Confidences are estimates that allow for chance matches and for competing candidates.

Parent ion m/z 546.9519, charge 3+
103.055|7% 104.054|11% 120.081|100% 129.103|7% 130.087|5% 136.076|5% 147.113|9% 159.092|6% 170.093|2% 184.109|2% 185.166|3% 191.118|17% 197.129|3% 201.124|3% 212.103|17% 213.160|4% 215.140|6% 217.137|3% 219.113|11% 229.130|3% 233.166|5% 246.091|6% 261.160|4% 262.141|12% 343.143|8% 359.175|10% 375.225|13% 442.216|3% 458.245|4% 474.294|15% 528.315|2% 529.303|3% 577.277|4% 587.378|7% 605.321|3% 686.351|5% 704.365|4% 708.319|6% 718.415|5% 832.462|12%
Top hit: AFFPNMVNMIVLDK (prob. 99%)
Chemical formula: C76H119N17O19S2 | Intensity explained: 82% | Backbone bonds with an ion: 10 of 13 | Protein match: Protein-arginine deiminase type-2 (PADI2, Q9Y2J8) | Species: Homo sapiens | Measured neutral mass: 1637.834 Da
Peak annotations: 120.081 (imm. F), 191.118 (a2+), 212.103 (PN internal), 474.294 (y4+), 375.225 (y3+), 832.462 (y7+), 262.141 (y2+), 104.054 (imm. M), 219.113 (b2+), 359.175 (FPN internal), 147.113 (y1+), 343.143 (PNM internal), 587.378 (y5+), 129.103 (y1-H2O+), 246.091 (NM internal), 708.319 (b6+), 718.415 (y6+), 130.087 (y1-NH3+), 458.245 (VNMI internal), 213.160 (IV internal), 577.277 (b5+), 185.166 (IV-CO internal), 442.216 (PNMV internal), 184.109 (PN-CO internal)

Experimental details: The sample derives from Homo sapiens. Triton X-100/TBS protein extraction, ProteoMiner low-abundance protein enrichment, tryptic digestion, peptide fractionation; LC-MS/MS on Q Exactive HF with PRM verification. Conditions of this sample: material: kidney tissue; method: LC-MS/MS, Q Exactive HF. The protease here was trypsin. The peptide ions were fragmented by HCD.